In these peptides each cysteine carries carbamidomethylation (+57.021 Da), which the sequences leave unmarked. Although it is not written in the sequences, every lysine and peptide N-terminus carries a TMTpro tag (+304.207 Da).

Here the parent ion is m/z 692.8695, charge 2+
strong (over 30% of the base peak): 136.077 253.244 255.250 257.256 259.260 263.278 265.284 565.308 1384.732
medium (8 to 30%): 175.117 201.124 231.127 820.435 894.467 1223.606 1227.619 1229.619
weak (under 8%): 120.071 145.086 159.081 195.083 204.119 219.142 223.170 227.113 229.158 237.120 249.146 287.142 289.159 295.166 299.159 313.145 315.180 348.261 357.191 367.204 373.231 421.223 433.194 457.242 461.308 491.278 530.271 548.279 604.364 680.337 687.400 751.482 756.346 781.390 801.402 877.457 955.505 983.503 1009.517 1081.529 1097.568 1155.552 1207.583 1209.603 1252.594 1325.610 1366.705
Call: ADLTDYLNR
Est. probability: 99%
Monoisotopic mass: 1383.7319 Da; Error: -5.4 ppm; Explained intensity: 35%; Measured neutral mass: 1383.724 Da
Fragment assignments: {"parent": 1384.73, "imm Y": 136.08, "y4": 565.31, "b5": 820.44, "y7": 894.47, "y1": 175.12, "b6": 983.50, "b2": 491.28, "b3": 604.36, "y5": 680.34, "y4-NH3": 548.28, "a6": 955.51, "y6": 781.39, "y2": 289.16, "a1": 348.26, "b4-H2O": 687.40}

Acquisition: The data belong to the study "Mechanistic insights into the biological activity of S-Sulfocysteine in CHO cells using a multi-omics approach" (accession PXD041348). organism=Cricetulus griseus. Sample details: run type: fraction series; strain: CHO-K1 GS; material: cells; extract: tryptic peptides, high pH reversed-phase fraction; fraction: fraction 2. Proteins were cut into peptides with trypsin. Recorded on timsTOF Pro.